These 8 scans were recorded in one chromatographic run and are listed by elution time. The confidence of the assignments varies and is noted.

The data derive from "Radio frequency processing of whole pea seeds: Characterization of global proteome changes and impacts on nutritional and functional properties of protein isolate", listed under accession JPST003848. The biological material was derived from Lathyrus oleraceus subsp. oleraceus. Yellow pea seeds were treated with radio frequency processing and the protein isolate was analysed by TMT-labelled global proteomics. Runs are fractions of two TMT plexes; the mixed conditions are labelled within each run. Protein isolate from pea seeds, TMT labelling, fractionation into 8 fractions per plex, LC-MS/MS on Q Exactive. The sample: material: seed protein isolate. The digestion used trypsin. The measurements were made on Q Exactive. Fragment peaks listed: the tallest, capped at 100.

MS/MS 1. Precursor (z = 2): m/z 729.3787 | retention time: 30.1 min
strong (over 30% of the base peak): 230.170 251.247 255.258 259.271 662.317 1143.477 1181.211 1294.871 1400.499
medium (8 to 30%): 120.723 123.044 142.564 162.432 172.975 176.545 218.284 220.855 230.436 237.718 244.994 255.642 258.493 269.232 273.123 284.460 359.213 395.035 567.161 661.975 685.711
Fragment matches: no ion series assigned
Peptide call: not identified

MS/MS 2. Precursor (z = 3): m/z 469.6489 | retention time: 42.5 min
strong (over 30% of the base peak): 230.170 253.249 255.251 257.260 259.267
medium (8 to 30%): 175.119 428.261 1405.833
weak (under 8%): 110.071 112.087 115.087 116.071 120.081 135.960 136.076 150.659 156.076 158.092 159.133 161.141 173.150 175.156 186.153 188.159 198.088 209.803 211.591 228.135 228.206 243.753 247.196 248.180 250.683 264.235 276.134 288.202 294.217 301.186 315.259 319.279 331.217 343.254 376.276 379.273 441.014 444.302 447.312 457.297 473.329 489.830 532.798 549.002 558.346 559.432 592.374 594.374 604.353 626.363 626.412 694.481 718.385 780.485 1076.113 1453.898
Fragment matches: no ion series assigned
Peptide call: none found

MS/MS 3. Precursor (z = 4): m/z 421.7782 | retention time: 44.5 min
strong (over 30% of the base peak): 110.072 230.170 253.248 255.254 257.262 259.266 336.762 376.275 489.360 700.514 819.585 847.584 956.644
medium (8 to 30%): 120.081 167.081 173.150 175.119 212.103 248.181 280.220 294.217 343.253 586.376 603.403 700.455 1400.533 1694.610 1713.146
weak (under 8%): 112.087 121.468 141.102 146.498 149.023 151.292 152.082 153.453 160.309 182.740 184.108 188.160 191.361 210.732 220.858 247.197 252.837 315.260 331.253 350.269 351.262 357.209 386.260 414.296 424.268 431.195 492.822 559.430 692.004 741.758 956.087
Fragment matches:
m/z 376.28: y1
m/z 489.36: y2
m/z 603.40: y3
m/z 700.46: y4
m/z 294.22: b1++
m/z 700.51: b2
m/z 847.58: b3
m/z 492.82: b4++
m/z 586.38: y3-NH3
m/z 559.43: a1
m/z 819.59: a3
m/z 110.07: immonium H
m/z 120.08: immonium F
m/z 230.17: cleaved tag
Peptide call: (+229.16)-K(+229.16)LFHPNLK(+229.16)
Match probability: 99%
Modifications: a TMT 6/10/11-plex tag on the N-terminus, a TMT 6/10/11-plex tag on K1 and a TMT 6/10/11-plex tag on K8 | Error: +1.9 ppm

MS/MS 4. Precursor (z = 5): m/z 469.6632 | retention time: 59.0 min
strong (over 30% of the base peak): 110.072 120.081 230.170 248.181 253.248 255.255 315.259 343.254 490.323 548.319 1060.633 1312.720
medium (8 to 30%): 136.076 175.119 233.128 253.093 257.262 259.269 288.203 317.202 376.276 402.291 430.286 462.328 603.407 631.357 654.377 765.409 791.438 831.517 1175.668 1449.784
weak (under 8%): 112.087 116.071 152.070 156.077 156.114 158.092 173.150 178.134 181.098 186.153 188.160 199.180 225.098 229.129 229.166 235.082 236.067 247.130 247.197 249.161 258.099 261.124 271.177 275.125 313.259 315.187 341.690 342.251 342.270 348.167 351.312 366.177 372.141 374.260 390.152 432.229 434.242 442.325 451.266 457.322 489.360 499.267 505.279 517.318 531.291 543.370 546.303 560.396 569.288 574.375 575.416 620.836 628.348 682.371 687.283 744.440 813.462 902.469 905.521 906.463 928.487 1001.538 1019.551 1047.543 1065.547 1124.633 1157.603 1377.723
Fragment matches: no ion series assigned
Peptide call: unknown

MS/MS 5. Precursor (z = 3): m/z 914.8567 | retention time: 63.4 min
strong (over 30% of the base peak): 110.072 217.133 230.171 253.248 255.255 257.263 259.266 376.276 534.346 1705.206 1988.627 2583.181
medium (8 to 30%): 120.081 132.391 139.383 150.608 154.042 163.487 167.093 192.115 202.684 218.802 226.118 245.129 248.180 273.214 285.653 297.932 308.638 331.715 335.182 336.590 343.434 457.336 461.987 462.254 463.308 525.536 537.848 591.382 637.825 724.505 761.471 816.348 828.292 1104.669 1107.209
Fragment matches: no ion series assigned
Peptide call: unidentified

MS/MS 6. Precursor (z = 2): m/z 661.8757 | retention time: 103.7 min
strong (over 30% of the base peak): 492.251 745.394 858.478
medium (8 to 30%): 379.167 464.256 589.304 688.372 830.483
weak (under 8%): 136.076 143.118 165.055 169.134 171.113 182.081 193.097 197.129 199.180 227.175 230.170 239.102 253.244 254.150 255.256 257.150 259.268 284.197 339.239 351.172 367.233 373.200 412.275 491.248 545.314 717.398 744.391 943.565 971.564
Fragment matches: no ion series assigned
Peptide call: unassigned

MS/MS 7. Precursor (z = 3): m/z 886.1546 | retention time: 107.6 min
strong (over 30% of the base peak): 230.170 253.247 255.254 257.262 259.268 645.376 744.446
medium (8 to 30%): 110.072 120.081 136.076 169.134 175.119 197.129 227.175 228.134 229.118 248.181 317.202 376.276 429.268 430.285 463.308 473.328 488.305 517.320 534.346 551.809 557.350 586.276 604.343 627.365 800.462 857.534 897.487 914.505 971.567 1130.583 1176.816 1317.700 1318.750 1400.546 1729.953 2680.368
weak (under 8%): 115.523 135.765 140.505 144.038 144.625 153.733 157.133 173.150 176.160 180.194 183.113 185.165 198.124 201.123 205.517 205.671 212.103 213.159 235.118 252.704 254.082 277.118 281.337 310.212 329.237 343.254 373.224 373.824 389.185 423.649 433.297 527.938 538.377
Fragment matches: no ion series assigned
Peptide call: unknown

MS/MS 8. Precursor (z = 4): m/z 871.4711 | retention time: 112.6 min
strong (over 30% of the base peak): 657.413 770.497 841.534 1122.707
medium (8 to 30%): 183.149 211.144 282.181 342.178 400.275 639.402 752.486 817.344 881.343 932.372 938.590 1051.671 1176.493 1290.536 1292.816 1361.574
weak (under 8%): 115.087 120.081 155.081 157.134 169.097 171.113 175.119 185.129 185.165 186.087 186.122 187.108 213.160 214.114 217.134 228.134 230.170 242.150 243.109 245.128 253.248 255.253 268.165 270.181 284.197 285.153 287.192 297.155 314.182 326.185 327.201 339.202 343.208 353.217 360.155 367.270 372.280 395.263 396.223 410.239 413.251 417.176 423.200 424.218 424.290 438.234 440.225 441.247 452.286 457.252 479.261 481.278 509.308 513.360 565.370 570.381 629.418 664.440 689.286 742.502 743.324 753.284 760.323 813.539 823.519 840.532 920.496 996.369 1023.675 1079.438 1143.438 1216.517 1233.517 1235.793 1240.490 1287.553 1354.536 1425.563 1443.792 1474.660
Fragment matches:
m/z 175.12: y1
m/z 343.21: y3
m/z 457.25: y4
m/z 753.28: y6
m/z 881.34: y8
m/z 996.37: y9
m/z 1143.44: y10
m/z 1240.49: y11
m/z 1354.54: y13
m/z 1425.56: y14
m/z 287.19: b1
m/z 400.28: b2
m/z 513.36: b3
m/z 570.38: b4
m/z 657.41: b5
m/z 770.50: b6
m/z 841.53: b7
m/z 938.59: b8
m/z 1051.67: b9
m/z 1122.71: b10
m/z 1235.79: b11
m/z 1292.82: b12
m/z 326.19: y3-NH3
m/z 440.23: y4-NH3
m/z 689.29: y6-CH4SO
m/z 760.32: y7-CH4SO
m/z 817.34: y8-CH4SO
m/z 932.37: y9-CH4SO
m/z 1079.44: y10-CH4SO
m/z 1176.49: y11-CH4SO
m/z 1233.52: y12-CH4SO
m/z 1290.54: y13-CH4SO
m/z 1361.57: y14-CH4SO
m/z 1474.66: y15-CH4SO
m/z 639.40: b5-H2O
m/z 752.49: b6-H2O
m/z 823.52: b7-H2O
m/z 372.28: a2
m/z 629.42: a5
m/z 742.50: a6
m/z 813.54: a7
m/z 1023.68: a9
m/z 155.08: int(GP)
m/z 157.13: int(IA-CO)
m/z 169.10: int(AP)
m/z 171.11: int(IG)
m/z 183.15: int(PL-CO)
m/z 185.13: int(IA)
m/z 185.17: int(LV-CO)
m/z 186.09: int(AN)
m/z 211.14: int(PL)
m/z 213.16: int(LV)
m/z 217.13: int(PF-CO)
m/z 228.13: int(VGA)
m/z 242.15: int(AIG)
m/z 243.11: int(GAN)
m/z 245.13: int(PF)
m/z 270.18: int(GLV)
m/z 282.18: int(IAP)
m/z 284.20: int(IIG)
m/z 285.15: int(ANV)
m/z 327.20: int(NVL)
m/z 342.18: int(VGAN)
m/z 353.22: int(APLA)
m/z 360.16: int(PFD)
m/z 395.26: int(IAPL)
m/z 417.18: int(GPFD)
m/z 452.29: int(PLAIG)
m/z 565.37: int(PLAIGL)
m/z 120.08: immonium F
m/z 230.17: cleaved tag
Peptide call: [+229.1629]-GIIGSIAPLAIGLVVGANVLAGGPFDGAC[+45.9877]M[+15.9949]NPAR
Match probability: 90%